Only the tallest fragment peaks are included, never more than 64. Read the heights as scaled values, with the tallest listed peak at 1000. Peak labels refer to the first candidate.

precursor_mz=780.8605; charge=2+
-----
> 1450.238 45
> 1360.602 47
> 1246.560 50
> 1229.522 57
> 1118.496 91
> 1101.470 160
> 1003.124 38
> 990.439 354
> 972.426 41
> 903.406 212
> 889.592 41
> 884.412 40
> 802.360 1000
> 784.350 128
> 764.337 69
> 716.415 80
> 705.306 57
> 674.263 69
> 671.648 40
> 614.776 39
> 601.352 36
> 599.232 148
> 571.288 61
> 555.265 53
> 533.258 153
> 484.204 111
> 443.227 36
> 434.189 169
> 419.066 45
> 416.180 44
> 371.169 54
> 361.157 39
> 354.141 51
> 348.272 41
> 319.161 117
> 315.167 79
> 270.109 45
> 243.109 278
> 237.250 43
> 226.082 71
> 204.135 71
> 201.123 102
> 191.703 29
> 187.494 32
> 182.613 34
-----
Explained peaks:
- 204.135: y2+
- 319.161: y3+
- 434.189: y4+
- 533.258: y5+
- 705.306: y7+
- 802.360: y8+
- 903.406: y9+
- 990.439: y10+
- 1118.496: y11+
- 1246.560: y12+
- 1360.602: y13+
- 201.123: b2+
- 315.167: b3+
- 443.227: b4+
- 571.288: b5+
- 416.180: y4-H2O+
- 784.350: y8-H2O+
- 972.426: y10-H2O+
- 1101.470: y11-NH3+
- 1229.522: y12-NH3+
- 614.776: y12-H2O++
- 243.109: internal NQ
- 270.109: internal PGD
- 371.169: internal NQQ
- 484.204: internal PGDVD
- 599.232: internal PGDVDD
Leading candidate: SINQQSTPGDVDDGK [near certain]
Calculated mass: 1559.7063 Da; Mass error: +0.1 ppm; Intensity explained: 81%; Bond coverage: 11 of 14; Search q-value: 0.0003; Source protein: Ubiquitin carboxyl-terminal hydrolase 2 (UBP2, Q01476); Protein's organism: Saccharomyces cerevisiae

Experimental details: The sample is from Saccharomyces cerevisiae. Experimental condition: material: affinity pull-down eluate. The proteins were cleaved with trypsin. What were the spectra measured on? Orbitrap Fusion Lumos. Processing: isotope clusters collapsed and converted to charge 1; other peaks left as measured.